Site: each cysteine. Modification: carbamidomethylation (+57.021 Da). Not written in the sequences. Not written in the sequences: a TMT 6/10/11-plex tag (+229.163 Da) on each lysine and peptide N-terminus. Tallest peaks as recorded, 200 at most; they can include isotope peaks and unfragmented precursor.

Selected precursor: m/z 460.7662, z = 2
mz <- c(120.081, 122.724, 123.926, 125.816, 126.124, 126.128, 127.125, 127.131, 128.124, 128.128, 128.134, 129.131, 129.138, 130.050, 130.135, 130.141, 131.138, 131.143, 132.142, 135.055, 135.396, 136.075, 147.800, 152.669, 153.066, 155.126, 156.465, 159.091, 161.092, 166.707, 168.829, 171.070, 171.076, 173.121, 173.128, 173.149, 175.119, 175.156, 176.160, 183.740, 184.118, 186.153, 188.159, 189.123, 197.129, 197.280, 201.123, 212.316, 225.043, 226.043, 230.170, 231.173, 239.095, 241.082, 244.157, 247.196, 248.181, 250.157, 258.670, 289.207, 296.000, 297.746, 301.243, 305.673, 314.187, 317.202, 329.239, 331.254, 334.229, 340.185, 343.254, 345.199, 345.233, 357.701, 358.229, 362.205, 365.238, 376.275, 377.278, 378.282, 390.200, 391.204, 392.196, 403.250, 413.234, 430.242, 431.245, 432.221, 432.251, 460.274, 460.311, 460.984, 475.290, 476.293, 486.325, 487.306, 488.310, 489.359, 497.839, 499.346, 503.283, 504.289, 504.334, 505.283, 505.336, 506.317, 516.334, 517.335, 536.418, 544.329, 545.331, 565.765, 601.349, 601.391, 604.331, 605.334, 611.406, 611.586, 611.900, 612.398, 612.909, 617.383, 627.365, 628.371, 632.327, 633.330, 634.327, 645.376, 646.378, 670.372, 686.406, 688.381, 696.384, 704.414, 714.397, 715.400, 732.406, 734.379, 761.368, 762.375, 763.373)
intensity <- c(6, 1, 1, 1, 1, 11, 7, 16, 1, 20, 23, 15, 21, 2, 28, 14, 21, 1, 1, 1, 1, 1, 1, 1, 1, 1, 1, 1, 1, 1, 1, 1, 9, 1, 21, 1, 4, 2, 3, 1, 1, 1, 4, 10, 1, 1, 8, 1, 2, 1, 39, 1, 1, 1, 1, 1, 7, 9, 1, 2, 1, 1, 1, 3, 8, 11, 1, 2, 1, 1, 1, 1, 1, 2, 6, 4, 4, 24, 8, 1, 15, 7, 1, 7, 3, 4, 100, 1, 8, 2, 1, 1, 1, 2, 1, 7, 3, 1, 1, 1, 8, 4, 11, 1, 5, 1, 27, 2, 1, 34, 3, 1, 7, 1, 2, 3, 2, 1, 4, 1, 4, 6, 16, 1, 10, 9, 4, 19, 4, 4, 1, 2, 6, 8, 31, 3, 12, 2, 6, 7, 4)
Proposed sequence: SNITSLG (0.40) or SNLTSLG (0.40)
Identified fragments, taking the likeliest candidate: reporter (126.124); reporter (126.128); reporter (127.125); reporter (127.131); reporter (128.124); reporter (128.128); reporter (128.134); reporter (129.131); reporter (129.138); reporter (130.135); reporter (130.141); reporter (131.138); reporter (131.143); reporter iso1 (132.142); internal SL-CO (173.128); y2 (189.123); internal SL (201.123); whole tag (230.170); whole tag iso1 (231.173); a1 (289.207); b1 (317.202); a2 (403.250); b2-H2O (413.234); b2 (431.245); b2 iso1 (432.251); a3 (516.334); a3 iso1 (517.335); b3 (544.329); b3 iso1 (545.331); y6 (604.331); a4 (617.383); b4-H2O (627.365); b4-H2O iso1 (628.371); b4 (645.376); b4 iso1 (646.378); a5 (704.414); b5-H2O (714.397); b5-H2O iso1 (715.400); b5 (732.406)

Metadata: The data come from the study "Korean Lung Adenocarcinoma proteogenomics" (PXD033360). Biological source: Homo sapiens. Sample conditions: material: lung tissue; clinical group: never-smoker lung adenocarcinoma without EGFR or ALK alteration; extract: tryptic peptides, high-pH reversed-phase fraction, global proteome; fraction: 14. Digestion was done with trypsin. Mass spectrometer: Q Exactive. Fragmentation method: HCD.